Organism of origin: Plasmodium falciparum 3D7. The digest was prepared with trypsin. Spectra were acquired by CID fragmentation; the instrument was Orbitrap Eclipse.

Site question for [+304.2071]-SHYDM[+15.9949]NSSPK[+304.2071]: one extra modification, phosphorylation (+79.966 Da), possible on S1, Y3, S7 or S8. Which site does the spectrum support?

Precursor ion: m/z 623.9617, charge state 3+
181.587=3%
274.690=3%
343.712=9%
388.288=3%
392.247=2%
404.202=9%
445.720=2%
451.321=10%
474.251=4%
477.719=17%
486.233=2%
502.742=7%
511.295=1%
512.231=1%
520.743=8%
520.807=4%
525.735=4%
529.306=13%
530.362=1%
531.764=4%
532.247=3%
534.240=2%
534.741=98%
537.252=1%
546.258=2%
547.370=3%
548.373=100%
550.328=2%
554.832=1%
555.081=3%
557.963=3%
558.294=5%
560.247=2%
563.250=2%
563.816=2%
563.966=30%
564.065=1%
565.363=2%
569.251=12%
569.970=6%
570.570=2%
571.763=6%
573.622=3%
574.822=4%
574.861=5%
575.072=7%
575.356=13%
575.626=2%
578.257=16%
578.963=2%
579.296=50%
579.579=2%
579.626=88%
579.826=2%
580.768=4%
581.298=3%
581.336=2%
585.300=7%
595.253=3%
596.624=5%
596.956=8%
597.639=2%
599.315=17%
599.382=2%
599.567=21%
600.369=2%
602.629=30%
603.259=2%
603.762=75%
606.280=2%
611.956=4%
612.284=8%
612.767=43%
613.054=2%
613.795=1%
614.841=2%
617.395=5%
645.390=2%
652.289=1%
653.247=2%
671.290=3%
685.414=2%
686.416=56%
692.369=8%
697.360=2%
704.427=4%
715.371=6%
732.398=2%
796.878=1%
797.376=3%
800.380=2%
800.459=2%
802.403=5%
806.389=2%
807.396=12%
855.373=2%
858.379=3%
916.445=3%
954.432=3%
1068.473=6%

The location is S8: [+304.2071]-SHYDM[+15.9949]NSS[+79.9663]PK[+304.2071]. On the basis of b7^2 at 578.257 and y3 at 715.371, the site that fits is S8, not S7. b5^2 at 477.719, b6^2 at 534.741 and b7^2 at 578.257 can be matched with the modification on S8, but not with it on Y3. Modification at S8 explains b5^2 at 477.719, b6^2 at 534.741 and b7^2 at 578.257; modification at S1 does not.

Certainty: confident
Peak annotations:
y1	451.321
y2	548.373
y2^2	274.690
y3	715.371
y4	802.403
y5	916.445
y6^2	532.247
y8^2	671.290
b1	392.247
b2	529.306
b3	692.369
b4	807.396
b4^2	404.202
b5	954.432
b5^2	477.719
b6	1068.473
b6^2	534.741
b7^2	578.257
y2-18	530.362
y3-98	617.395
y3-18	697.360
y4-98	704.427
b2-18	511.295
b6-18^2	525.735
b7-18^2	569.251
b8-98^2	612.767
b8-17^2	653.247
prec-64^3	602.629